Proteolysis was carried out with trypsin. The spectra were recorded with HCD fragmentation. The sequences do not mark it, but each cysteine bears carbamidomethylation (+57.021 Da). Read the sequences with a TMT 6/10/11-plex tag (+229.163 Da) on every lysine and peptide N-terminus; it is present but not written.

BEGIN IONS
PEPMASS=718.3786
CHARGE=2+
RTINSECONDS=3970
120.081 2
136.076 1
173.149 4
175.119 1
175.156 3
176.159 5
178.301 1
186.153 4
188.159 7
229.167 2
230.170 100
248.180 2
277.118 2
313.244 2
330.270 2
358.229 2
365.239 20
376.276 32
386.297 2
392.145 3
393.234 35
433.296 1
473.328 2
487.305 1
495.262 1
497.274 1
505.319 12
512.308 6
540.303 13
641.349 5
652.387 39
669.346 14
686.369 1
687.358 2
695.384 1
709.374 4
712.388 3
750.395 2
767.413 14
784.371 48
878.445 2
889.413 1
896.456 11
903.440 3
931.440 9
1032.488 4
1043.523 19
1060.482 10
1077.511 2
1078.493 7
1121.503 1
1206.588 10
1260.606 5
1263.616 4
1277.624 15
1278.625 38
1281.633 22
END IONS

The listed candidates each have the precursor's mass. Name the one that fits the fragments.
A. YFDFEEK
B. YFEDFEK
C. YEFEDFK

B (YFEDFEK). Tally of matched b and y ions: 8 for A, 12 for B and 6 for C.

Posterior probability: 99%
Ions assigned:
ion	m/z
whole tag	230.170
b4	784.371
y3	652.387
b1	393.234
y1	376.276
a1	365.239
y6	1043.523
y4	767.413
b3	669.346
b2	540.303
y2	505.319
y5	896.456
b6	1060.482
b5	931.440
a2	512.308
a3	641.349
a6	1032.488
prec-H2O 2+	709.374
internal FED	392.145
a5	903.440
internal FE	277.118
imm(F)	120.081
y5-H2O	878.445
y4-NH3	750.395
imm(Y)	136.076
y2-H2O	487.305